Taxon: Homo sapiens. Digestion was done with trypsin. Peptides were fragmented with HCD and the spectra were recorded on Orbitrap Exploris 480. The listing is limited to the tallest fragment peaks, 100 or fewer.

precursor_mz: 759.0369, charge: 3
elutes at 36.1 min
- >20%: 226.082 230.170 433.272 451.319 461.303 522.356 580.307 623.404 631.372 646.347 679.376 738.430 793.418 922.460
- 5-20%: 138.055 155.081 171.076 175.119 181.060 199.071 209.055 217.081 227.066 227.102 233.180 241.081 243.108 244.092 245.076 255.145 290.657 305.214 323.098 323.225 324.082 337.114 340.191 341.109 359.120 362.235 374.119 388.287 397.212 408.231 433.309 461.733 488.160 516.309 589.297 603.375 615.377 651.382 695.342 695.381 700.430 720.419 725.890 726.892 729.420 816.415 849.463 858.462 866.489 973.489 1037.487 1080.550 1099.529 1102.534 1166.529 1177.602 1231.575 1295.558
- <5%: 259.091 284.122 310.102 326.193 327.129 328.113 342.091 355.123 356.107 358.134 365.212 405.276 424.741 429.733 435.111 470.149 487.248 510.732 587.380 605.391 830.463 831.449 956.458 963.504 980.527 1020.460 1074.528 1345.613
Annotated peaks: 199.07 (DT-H2O internal); 217.08 (DT internal); 226.08 (NE-H2O internal); 227.07 (ED-H2O internal); 241.08 (EE-H2O internal); 243.11 (NQ internal); 244.09 (NE internal); 245.08 (ED internal); 259.09 (EE internal); 305.21 (tag ion); 341.11 (NED-H2O internal); 356.11 (EDE-H2O internal); 358.13 (NQD internal); 359.12 (NED internal); 374.12 (EDE internal); 405.28 (a1); 424.74 (y5-H2O++); 433.27 (b1); 433.31 (y1-H2O); 451.32 (y1); 488.16 (NEDE internal); 516.31 (b2-CH4SO); 522.36 (y2); 580.31 (b2); 605.39 (y3-H2O); 615.38 (b3-CH4SO); 623.40 (y3); 651.38 (a3); 679.38 (b3); 720.42 (y4-H2O); 729.42 (b4-CH4SO); 738.43 (y4); 793.42 (b4); 849.46 (y5-NH3); 858.46 (b5-CH4SO); 866.49 (y5); 922.46 (b5); 963.50 (y6-NH3); 973.49 (b6-CH4SO); 980.53 (y6); 1020.46 (b6-NH3); 1037.49 (b6); 1102.53 (b7-CH4SO); 1166.53 (b7); 1231.58 (b8-CH4SO); 1345.61 (b9-CH4SO)
Best hit: (+304.21)-QM(+15.99)VNEDEENQDTAK(+304.21) - high, 99%
Mods: a TMTpro tag on the N-terminus, oxidation on M2 and a TMTpro tag on K14
Formula: C80[13C]14H153N21[15N]4O37S
Theoretical neutral mass: 2274.0931 Da
Explained intensity: 61%
Backbone bonds with an ion: 13 of 13
Taxon: Homo sapiens
Measured neutral mass: 2274.089 Da
Order taken from the database: none